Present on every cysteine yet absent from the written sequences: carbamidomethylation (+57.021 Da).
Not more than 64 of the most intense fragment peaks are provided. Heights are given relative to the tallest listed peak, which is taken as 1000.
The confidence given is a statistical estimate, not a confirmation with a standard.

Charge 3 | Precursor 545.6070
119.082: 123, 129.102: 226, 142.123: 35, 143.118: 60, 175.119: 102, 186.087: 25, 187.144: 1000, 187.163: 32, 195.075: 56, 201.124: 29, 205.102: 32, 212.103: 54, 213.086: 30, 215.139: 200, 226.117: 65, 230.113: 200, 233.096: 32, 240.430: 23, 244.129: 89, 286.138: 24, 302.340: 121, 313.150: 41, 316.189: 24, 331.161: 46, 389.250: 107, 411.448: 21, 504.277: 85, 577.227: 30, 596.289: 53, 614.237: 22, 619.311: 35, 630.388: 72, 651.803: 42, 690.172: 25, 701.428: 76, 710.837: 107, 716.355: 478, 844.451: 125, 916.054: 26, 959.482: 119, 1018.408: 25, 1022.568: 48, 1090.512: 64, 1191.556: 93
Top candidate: TLTQTMDKPDDLTR 99%
PTMs: none; Elemental formula: C67H115N19O26S; Share of listed intensity explained: 73%; Bonds covered: 11 of 13; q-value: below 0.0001; Protein: Beta-giardin (QR46_3382, A0A132NR71); Residues: 18-31; Neutral mass: 1633.799 Da; Stretches of unproven order: T1-L2, L12-T13
Matched peaks: y(1) at 175.12, a(2) at 187.14, int TM-CO at 205.10, int TQ-H2O at 212.10, int PD at 213.09, b(2) at 215.14, int TQ at 230.11, int TM at 233.10, y(4)-NH3²⁺ at 244.13, int TQT-H2O at 313.15, b(3) at 316.19, int TQT at 331.16, y(3) at 389.25, y(4) at 504.28, y(10)²⁺ at 596.29, y(5) at 619.31, y(11)-NH3²⁺ at 651.80, y(12)²⁺ at 710.84, y(6) at 716.36, y(7) at 844.45, y(8) at 959.48, y(9) at 1090.51, y(10) at 1191.56

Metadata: Sample species: Giardia duodenalis assemblage B. Sample details: strain: WBC6; material: trophozoites; genotype: wild type (untransfected); medium: modified TYI-S-33. Proteins were cut into peptides with trypsin. Peptides were fragmented with HCD and the spectra were recorded on Q Exactive HF.